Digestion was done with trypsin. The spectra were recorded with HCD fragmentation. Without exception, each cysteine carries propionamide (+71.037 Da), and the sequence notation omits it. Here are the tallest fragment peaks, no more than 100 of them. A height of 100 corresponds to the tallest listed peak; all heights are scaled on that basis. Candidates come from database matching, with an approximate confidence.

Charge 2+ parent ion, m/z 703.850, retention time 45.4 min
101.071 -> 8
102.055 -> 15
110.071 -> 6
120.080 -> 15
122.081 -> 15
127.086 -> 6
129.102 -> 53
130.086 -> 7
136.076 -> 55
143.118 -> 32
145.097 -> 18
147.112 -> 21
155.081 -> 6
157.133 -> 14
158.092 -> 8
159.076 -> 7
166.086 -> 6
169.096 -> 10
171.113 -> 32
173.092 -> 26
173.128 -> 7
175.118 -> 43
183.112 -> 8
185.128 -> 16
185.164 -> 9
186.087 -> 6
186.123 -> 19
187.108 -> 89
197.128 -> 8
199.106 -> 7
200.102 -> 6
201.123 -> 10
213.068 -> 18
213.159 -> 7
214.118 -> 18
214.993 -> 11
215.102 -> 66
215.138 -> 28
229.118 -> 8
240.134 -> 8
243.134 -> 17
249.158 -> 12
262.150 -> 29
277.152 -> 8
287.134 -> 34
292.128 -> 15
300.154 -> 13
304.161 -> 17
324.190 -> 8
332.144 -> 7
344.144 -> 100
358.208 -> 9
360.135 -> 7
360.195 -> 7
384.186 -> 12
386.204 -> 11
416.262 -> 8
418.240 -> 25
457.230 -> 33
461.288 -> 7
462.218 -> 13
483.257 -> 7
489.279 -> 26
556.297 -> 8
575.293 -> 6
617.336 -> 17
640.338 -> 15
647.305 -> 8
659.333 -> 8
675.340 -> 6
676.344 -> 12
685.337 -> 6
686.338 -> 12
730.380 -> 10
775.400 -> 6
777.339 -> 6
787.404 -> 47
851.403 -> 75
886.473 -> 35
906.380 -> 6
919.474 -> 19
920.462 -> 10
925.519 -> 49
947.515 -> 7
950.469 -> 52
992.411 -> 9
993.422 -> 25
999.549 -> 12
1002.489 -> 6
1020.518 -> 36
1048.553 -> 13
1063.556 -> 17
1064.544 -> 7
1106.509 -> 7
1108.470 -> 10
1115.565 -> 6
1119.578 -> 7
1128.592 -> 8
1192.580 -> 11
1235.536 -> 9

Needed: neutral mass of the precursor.
Subtract 1.00728 from the m/z and multiply the result by 2: 1405.685 Da.

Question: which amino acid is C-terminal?
R, that is, arginine.

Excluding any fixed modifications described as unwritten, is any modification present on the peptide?
Yes. Modification entry: oxidation on M6.

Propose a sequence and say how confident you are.
DVELVM[Oxidation]SQAGVSR
Reliability: confident

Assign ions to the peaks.
y1 175.118
y2 262.150
y4 418.240
y5 489.279
y6 617.336
y8 851.403
y9 950.469
y10 1063.556
b2 215.102
b3 344.144
b4 457.230
b5 556.297
y1-NH3 158.092
y8-CH4SO 787.404
y9-CH4SO 886.473
y10-CH4SO 999.549
y11-CH4SO 1128.592
a2 187.108
SQA internal 287.134
LVM[Oxidation] internal 360.195
Q immonium 101.071
E immonium 102.055

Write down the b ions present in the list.
b2, b3, b4 and b5.

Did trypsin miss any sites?
No site was missed.

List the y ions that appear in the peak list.
y1, y2, y4, y5, y6, y8, y9 and y10.

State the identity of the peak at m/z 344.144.
That's b3 at m/z 344.144, in other words the first 3 residues (DVE), charge 1+.